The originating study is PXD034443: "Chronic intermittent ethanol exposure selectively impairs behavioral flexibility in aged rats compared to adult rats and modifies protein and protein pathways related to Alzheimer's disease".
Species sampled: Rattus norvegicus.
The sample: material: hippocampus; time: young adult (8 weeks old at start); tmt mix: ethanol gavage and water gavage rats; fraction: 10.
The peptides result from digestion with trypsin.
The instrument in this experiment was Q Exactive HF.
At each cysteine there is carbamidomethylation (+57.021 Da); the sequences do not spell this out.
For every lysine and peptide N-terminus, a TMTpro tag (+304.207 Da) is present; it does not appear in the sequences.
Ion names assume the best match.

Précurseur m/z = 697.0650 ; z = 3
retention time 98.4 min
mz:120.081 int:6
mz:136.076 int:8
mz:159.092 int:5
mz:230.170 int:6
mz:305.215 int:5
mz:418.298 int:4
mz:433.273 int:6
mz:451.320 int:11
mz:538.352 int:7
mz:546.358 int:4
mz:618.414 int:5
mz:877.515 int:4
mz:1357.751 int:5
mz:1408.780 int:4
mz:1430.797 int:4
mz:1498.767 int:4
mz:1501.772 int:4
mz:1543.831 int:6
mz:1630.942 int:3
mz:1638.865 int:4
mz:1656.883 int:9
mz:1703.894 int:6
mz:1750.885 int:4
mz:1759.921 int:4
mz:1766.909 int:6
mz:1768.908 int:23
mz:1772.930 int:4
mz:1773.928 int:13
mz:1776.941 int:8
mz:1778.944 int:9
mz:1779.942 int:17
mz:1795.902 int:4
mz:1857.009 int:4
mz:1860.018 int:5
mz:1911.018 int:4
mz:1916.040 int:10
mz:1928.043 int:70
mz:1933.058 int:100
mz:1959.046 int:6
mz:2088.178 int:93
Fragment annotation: y1+ 451.320, y9+ 1357.751, y10+ 1543.831, b1+ 433.273, b2+ 546.358, b9+ 1408.780, b11+ 1638.865, immonium W 159.092, tag ion 305.215
Possible peptides:
  QLWGLLIEETEK with a sodium ion in place of a proton (+21.982 Da); the site is not settled, probability 35%